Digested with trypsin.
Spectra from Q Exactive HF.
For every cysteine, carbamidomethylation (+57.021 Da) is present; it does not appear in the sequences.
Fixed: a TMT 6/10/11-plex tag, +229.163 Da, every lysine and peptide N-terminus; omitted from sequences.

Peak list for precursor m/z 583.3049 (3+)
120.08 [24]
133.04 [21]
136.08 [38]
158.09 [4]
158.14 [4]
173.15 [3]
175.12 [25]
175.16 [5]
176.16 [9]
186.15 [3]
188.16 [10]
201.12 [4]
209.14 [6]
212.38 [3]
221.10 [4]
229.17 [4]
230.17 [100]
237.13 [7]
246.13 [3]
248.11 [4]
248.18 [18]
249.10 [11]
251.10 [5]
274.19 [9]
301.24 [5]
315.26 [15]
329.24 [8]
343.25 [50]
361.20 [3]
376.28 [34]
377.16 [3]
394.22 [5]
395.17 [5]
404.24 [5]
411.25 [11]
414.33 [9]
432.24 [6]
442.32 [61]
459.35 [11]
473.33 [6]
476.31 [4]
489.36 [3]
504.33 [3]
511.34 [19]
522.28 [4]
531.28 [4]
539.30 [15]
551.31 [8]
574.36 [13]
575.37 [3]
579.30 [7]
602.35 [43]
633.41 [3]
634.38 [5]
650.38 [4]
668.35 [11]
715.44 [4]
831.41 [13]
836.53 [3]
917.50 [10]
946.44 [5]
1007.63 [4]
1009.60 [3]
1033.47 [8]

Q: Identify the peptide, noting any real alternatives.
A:
* LVCISDYEQHVR (99%)

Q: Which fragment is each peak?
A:
- immonium C(cam), 133.04
- immonium Y, 136.08
- y1-NH3, 158.09
- y1, 175.12
- int(IS), 201.12
- int(HV-CO), 209.14
- intact tag, 230.17
- int(HV), 237.13
- y2, 274.19
- a1, 315.26
- b1, 343.25
- int(EQH-H2O), 377.16
- y3-NH3, 394.22
- int(EQH), 395.17
- y3, 411.25
- a2, 414.33
- b2, 442.32
- y4-NH3, 522.28
- y4, 539.30
- a3, 574.36
- b3, 602.35
- y5, 668.35
- b4, 715.44
- y6, 831.41
- b6, 917.50
- y7, 946.44
- y8, 1033.47